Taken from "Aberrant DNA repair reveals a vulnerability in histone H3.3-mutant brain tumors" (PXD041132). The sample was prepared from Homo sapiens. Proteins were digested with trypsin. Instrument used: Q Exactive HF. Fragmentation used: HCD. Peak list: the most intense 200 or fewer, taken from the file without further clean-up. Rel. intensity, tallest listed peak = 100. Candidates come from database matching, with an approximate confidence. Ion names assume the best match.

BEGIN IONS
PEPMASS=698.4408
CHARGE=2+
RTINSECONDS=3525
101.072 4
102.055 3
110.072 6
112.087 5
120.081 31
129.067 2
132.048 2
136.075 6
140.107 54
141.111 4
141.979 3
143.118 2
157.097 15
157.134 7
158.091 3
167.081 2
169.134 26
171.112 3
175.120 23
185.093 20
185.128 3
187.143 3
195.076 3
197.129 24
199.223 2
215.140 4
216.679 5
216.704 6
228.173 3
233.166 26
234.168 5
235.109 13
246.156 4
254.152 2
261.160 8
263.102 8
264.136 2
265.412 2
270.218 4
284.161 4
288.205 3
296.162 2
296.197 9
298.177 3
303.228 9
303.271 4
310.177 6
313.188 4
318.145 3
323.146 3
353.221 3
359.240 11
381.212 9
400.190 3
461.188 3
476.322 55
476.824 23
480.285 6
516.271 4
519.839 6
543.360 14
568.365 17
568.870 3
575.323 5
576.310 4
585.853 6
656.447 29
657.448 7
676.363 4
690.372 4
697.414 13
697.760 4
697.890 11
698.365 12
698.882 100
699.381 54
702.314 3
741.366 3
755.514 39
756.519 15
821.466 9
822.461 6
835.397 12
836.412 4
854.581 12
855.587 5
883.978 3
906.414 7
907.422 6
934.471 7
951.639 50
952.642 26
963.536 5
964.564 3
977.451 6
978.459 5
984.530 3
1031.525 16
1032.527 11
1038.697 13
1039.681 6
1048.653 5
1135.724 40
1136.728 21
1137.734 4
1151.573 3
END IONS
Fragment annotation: 476.322 y7^2+ | 951.639 y7 | 1135.724 y9 | 755.514 y5 | 120.081 immonium F | 656.447 y4 | 952.642 y7 isotope | 233.166 a2 | 169.134 int(PV-CO) | 197.129 int(PV) | 175.120 y1 | 476.824 y7^2+ isotope | 1136.728 y9 isotope | 185.093 int(PS) | 568.365 y9^2+ | 756.519 y5 isotope | 157.097 int(PS-CO) | 543.360 y3 | 854.581 y6 | 359.240 y2 | 381.212 int(PSPV) | 296.197 int(PVV) | 261.160 b2 | 657.448 y4 isotope | 519.839 y8^2+ | 480.285 int(PSPVV) | 234.168 a2 isotope | 855.587 y6 isotope | 112.087 immonium R-NH3 | 1137.734 y9 2nd isotope | 284.161 int(SPV) | 568.870 y9^2+ isotope | 298.177 int(LPS) | 158.091 y1-NH3 | 167.081 int(PS-H2O)
Shortlist:
1. FLPSPVVIK[Propionyl]K[Propionyl]R: 0.90
Modified residues: propionylation on K9 and propionylation on K10
Formula: C68H114N16O15
Bond coverage: 9 of 10
Organism: Homo sapiens
Measured neutral mass: 1394.867 Da
Order taken from the database: F1-L2